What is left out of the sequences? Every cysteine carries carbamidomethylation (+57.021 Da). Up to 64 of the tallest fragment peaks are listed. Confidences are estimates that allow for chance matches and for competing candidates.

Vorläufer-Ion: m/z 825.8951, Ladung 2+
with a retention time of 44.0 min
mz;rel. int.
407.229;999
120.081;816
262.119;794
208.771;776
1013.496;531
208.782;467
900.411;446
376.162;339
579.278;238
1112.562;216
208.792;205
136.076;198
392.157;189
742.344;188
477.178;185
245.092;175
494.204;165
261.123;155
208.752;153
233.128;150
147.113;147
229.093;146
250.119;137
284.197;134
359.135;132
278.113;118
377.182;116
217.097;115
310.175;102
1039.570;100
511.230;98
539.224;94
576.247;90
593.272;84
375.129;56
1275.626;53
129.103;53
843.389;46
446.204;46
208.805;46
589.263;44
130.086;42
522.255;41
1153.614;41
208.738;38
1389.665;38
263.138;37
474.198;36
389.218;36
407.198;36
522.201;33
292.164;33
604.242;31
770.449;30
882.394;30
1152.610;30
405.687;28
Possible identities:
1. FNNYVLGTYGDPYK | 99%
Modified residues: none
Share of listed intensity explained: 70%
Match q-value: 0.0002
Residues whose order the peaks leave open: F1-N2
Fragment ions:
147.113 y1
310.175 y2
407.229 y3
522.255 y4
579.278 y5
742.344 y6
843.389 y7
900.411 y8
1013.496 y9
1112.562 y10
1275.626 y11
1389.665 y12
262.119 b2
376.162 b3
539.224 b4
129.103 y1-H2O
130.086 y1-NH3
292.164 y2-H2O
389.218 y3-H2O
882.394 y8-H2O
245.092 b2-NH3
359.135 b3-NH3
522.201 b4-NH3
511.230 a4
229.093 internal NN
233.128 internal PY-CO
250.119 internal NY-CO
261.123 internal PY
263.138 internal YV
278.113 internal NY
377.182 internal NYV
392.157 internal NNY
120.081 immonium F
136.076 immonium Y

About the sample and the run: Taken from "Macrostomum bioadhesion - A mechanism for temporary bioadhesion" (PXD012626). The sample was sourced from Macrostomum lignano. Sample details: strain: DV1; material: tail tissue; extract: deglycosylated. Digested with trypsin. MS2 spectra: HCD, acquired on Q Exactive.